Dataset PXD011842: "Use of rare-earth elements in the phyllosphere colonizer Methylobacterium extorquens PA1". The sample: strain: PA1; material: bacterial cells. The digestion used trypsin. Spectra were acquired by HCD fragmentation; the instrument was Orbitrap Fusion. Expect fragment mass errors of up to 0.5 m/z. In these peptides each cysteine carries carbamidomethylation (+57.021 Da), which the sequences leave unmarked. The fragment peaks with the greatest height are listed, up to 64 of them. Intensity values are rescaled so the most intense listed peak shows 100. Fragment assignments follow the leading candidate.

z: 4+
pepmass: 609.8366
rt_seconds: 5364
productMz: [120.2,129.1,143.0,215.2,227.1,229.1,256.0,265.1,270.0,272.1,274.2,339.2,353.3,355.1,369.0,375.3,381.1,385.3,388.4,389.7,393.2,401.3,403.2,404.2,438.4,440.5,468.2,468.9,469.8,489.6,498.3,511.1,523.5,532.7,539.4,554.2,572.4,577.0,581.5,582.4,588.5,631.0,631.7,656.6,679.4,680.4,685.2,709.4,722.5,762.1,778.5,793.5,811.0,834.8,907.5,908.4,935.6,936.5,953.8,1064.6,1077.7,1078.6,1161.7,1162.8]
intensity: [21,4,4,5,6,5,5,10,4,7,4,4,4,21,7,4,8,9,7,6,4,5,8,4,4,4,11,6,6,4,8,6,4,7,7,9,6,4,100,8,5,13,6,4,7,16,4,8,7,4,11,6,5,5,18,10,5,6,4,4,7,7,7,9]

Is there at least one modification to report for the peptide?
No modifications to list.

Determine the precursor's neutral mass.
Mass (neutral) 2435.317 Da, computed as (m/z − 1.00728) × 4.

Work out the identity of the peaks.
| m/z | ion |
|---|---|
| 120.2 | imm. F |
| 272.1 | y2 |
| 385.3 | y3 |
| 389.7 | b6^2 |
| 468.2 | y9^2 |
| 498.3 | y4 |
| 539.4 | b9^2 |
| 581.5 | y11^2 |
| 631.0 | y12^2 |
| 679.4 | b5 |
| 680.4 | y13^2 |
| 709.4 | y14^2 |
| 722.5 | y6 |
| 778.5 | b6 |
| 793.5 | y7 |
| 907.5 | b7 |
| 908.4 | b7 iso1 |
| 935.6 | y9 |
| 1064.6 | y10 |
| 1077.7 | b9 |
| 1161.7 | y11 |

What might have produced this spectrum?
FRMPFVELGVVPEAAASHLLPR
Estimated probability: 0.99
Other contenders: n/a

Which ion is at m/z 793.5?
The ion y7 accounts for m/z 793.5: the last 7 residues (ASHLLPR), charge 1+.